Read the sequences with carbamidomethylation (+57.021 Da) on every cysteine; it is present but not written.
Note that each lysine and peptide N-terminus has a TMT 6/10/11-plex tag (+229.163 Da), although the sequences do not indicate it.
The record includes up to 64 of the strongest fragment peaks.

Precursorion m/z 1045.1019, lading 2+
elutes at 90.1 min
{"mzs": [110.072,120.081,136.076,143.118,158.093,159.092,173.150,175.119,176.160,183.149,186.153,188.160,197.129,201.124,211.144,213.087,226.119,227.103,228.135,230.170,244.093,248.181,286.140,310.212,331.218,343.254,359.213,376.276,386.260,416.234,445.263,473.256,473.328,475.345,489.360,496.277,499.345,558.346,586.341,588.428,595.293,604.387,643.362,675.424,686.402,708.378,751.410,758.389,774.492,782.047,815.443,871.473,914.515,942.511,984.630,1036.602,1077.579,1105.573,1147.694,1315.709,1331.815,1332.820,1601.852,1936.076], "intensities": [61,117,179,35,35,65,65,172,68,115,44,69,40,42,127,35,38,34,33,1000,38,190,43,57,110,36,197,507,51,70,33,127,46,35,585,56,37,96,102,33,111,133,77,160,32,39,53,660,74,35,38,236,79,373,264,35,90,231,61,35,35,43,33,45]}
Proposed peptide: EGGLGDLAYPLVADLK (confidence 99%)
Precursor mass error: +1.0 ppm
Matched intensity: 77%
Bonds covered: 14 of 15
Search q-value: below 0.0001
Neutral mass: 2088.189 Da
Order not fixed by the main ion series: P10-L11
Ions assigned: immonium Y at 136.08, internal PL-CO at 183.15, internal PL at 211.14, internal GGL at 228.14, tag ion at 230.17, internal LGD at 286.14, internal PLV at 310.21, a1 at 331.22, b1 at 359.21, y1 at 376.28, b2 at 416.23, a3 at 445.26, b3 at 473.26, y2 at 489.36, internal PLVAD at 496.28, a4 at 558.35, b4 at 586.34, y3 at 604.39, b5 at 643.36, y4 at 675.42, b6 at 758.39, y5 at 774.49, b7 at 871.47, a8 at 914.52, b8 at 942.51, y7 at 984.63, a9 at 1077.58, b9 at 1105.57, y8 at 1147.69, b11 at 1315.71, y10 at 1331.82, y10 iso1 at 1332.82

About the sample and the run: Sample: Synechococcus elongatus PCC 7942 = FACHB-805. Protein pellets digested with trypsin in ammonium bicarbonate/trifluoroethanol after TCEP/iodoacetamide; C18 StageTip cleanup; TMT labelling, pooled, SepPak cleanup; nanoLC C18 125 min gradient; Q Exactive HF-X, top-10 HCD. Sample conditions: strain: PCC 7942. Proteins were subjected to digestion with trypsin.